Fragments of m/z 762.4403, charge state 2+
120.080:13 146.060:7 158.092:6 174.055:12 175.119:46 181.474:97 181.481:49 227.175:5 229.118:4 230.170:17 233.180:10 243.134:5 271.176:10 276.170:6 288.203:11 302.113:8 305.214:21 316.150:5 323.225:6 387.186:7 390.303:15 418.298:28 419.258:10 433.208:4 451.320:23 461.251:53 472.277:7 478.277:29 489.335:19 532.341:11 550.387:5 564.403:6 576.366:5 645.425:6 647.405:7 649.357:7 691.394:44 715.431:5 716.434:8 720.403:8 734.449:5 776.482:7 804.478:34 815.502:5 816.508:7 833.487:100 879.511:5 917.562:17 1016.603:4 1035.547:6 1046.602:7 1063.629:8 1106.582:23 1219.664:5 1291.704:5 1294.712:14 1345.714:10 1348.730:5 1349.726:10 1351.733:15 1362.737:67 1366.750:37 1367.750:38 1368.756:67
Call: (+304.21)-LASDLLEW(+3.99)IR (confidence 0.90)
PTMs: a TMTpro tag on the N-terminus and oxidation to kynurenine on W8; Precursor mass error: -1.3 ppm; Backbone bonds with an ion: 9 of 9; Order not shown by the fragments: none
Fragment ions:
175.119: y1
288.203: y2
478.277: y3
720.403: y5
833.487: y6
1035.547: y8
1106.582: y9
418.298: b1
489.335: b2
576.366: b3
691.394: b4
804.478: b5
917.562: b6
1046.602: b7
158.092: y1-NH3
271.176: y2-NH3
461.251: y3-NH3
390.303: a1
776.482: a5
227.175: int. LL
229.118: int. DL
243.134: int. LE
316.150: int. SDL
387.186: int. ASDL
433.208: int. LEW(+3.99)
305.214: cleaved tag

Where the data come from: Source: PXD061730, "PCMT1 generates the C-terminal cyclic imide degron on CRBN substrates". Species in the dataset: Homo sapiens and Mus musculus. Experimental condition: run type: fraction series; material: hippocampus; tmt channels: wild type and Crbn knockout mice (4 each); fraction: 4. Digestion: trypsin. Instrument: Orbitrap Eclipse, HCD.